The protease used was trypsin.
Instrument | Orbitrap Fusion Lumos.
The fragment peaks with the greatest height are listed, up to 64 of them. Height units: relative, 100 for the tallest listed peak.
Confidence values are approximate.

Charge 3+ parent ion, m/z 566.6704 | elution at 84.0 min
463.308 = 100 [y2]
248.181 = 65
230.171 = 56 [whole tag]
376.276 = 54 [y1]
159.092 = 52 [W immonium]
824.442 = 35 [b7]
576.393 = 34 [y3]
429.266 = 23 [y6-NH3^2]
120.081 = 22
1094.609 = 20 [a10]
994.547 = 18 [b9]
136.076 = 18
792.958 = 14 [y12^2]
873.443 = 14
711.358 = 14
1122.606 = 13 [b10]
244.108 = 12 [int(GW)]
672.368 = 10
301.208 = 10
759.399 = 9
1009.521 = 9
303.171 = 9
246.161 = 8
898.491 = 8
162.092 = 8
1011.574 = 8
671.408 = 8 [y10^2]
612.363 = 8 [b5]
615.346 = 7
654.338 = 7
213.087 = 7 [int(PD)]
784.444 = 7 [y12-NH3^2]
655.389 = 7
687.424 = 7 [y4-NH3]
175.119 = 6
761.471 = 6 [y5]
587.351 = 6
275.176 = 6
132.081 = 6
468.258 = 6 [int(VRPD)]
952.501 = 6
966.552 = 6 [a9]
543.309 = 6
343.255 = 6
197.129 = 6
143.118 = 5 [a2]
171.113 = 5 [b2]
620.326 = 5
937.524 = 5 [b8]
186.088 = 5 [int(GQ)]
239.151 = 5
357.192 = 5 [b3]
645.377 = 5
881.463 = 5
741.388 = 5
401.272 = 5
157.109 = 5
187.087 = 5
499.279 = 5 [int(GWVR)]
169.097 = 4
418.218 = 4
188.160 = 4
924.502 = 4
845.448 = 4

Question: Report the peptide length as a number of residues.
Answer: 13 residues in total.

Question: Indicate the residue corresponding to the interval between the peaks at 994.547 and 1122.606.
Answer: Taking the difference yields 128.059, in agreement with glutamine (Q), residue mass 128.059.

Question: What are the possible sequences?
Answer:
- LGWVRPDLGQLSK[TMT6plex] (confidence 99%)

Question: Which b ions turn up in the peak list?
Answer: b2, b3, b5, b7, b8, b9 and b10.

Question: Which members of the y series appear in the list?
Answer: y1, y2, y3, y5, y10 and y12.